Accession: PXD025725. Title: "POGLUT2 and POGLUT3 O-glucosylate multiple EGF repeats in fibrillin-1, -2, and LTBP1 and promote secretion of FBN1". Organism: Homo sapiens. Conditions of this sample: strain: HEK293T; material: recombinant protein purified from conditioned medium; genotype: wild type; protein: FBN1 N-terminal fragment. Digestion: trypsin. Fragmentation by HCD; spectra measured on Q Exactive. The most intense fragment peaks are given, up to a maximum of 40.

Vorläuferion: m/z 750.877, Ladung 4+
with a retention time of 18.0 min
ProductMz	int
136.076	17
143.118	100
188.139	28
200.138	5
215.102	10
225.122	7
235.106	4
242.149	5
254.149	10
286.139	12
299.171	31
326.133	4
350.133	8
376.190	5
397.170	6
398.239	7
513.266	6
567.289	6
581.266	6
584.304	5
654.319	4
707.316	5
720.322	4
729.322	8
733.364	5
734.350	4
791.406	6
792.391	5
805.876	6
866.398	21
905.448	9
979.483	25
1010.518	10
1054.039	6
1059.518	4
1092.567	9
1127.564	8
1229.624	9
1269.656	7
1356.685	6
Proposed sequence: (cam)-IQVDAYFSPIHSQLDHLLDPSSFTGR
Confidence: 70%
Competing matches: none
Neutral mass: 2999.479 Da
Annotation:
567.289	y5
654.319	y6
376.190	y7(2+)
866.398	y8
979.483	y9
1092.567	y10
1229.624	y11
905.448	y16(2+)
1010.518	y18(2+)
1054.039	y19(2+)
1127.564	y20(2+)
299.171	b2
398.239	b3
513.266	b4
584.304	b5
733.364	y7-H2O
734.350	y7-NH3
143.118	a1
215.102	internal VD
235.106	internal AY
242.149	internal QL
286.139	internal VDA
350.133	internal DAY
136.076	immonium Y